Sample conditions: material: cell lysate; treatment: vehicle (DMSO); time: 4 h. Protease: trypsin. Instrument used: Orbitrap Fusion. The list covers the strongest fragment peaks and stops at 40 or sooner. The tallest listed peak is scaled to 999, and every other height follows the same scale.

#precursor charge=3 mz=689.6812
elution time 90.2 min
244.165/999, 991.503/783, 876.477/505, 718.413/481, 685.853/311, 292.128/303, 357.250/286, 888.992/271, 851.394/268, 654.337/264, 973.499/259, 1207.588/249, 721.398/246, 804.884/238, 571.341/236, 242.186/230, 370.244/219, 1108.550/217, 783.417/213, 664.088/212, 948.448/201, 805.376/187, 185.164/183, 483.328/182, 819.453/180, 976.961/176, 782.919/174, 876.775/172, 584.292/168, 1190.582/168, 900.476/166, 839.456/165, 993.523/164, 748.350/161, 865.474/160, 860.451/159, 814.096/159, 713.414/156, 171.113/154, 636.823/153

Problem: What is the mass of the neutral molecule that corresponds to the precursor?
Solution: Neutral mass: 2066.022 Da; formula: (m/z − 1.00728) × 3.

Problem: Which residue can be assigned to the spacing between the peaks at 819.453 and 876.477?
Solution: The peaks are 57.024 apart, matching glycine (G) with residue mass 57.021.

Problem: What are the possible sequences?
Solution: LKQIETM[+15.9949]SEDGTFDVLPK (99%)

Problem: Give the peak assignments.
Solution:
242.186 b2
244.165 y2
357.250 y3
370.244 b3
483.328 b4
571.341 y5
713.414 b6
718.413 y6
819.453 y7
860.451 b7
876.477 y8
973.499 y9-H2O
991.503 y9
1207.588 y11

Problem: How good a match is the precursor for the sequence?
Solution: Since the calculated m/z is 689.6820, the error works out to -1.2 ppm.

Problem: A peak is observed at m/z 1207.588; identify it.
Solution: That's y11 at m/z 1207.588, in other words the last 11 residues (SEDGTFDVLPK), charge 1+.